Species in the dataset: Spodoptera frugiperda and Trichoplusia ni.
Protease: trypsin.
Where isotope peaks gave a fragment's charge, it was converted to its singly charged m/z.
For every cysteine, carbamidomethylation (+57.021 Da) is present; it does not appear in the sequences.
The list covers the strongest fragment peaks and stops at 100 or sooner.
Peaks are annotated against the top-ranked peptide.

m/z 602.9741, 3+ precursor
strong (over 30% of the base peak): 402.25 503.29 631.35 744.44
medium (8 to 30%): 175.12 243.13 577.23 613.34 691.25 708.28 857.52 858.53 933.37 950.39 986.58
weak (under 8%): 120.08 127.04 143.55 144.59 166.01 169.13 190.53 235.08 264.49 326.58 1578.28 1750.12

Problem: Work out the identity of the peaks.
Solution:
175.12 → y1
235.08 → b2
243.13 → LE internal
402.25 → y4
503.29 → y5
577.23 → b5
613.34 → y6-H2O
631.35 → y6
691.25 → b6-NH3
708.28 → b6
744.44 → y7
857.52 → y8
933.37 → b8-NH3
950.39 → b8
986.58 → y9

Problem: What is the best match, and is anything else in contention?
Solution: SM(ox)DNLMLELLQTGAVR (confidence 99%)

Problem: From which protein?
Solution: 28S ribosomal protein S22, mitochondrial (LOC113491756, A0A7E5V8U9, Trichoplusia ni), residues 262 to 277.

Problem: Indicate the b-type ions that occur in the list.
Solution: b2, b5, b6 and b8.